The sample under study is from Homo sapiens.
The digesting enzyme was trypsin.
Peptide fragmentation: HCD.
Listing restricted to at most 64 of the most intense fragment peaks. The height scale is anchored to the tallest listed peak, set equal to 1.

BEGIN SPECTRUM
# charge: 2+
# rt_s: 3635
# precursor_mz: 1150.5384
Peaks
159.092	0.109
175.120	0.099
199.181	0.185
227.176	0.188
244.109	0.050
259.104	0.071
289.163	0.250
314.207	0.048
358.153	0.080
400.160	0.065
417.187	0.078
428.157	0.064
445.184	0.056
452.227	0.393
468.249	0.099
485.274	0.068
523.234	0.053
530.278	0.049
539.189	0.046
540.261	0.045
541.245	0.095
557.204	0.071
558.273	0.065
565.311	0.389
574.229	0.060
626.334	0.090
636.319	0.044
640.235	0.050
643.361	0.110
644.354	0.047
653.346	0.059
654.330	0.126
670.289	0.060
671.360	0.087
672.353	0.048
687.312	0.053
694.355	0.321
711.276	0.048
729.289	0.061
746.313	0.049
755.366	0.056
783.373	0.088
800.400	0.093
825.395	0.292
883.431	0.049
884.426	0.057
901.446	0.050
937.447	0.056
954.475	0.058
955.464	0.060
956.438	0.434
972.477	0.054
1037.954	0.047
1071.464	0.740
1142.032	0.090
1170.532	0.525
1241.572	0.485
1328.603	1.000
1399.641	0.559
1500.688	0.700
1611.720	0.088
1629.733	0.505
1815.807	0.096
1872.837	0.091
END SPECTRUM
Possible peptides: {"LLSNGWETASAVDMMELYNR": 0.99}
Elemental formula: C99H154N26O33S2; Calculated monoisotopic mass: 2299.0613 Da; Backbone bonds with an ion: 18 of 19; Protein match: Leucine carboxyl methyltransferase 1 (LCMT1, Q9UIC8); Location: 268-287; Species: Homo sapiens; Precursor neutral mass: 2299.062 Da; Residues whose order the peaks leave open: none
Explained peaks:
175.12,y1
289.16,y2
452.23,y3
565.31,y4
694.36,y5
825.40,y6
956.44,y7
1071.46,y8
1170.53,y9
1241.57,y10
1328.60,y11
1399.64,y12
1500.69,y13
1629.73,y14
1815.81,y15
1872.84,y16
227.18,b2
314.21,b3
485.27,b5
671.36,b6
800.40,b7
901.45,b8
972.48,b9
1611.72,y14-H2O
468.25,b5-NH3
653.35,b6-H2O
654.33,b6-NH3
783.37,b7-NH3
883.43,b8-H2O
884.43,b8-NH3
954.48,b9-H2O
955.46,b9-NH3
199.18,a2
643.36,a6
1142.03,parent-NH3^2+
244.11,int(GW)
259.10,int(SNG)
358.15,int(NGW)
445.18,int(SNGW)
159.09,W immonium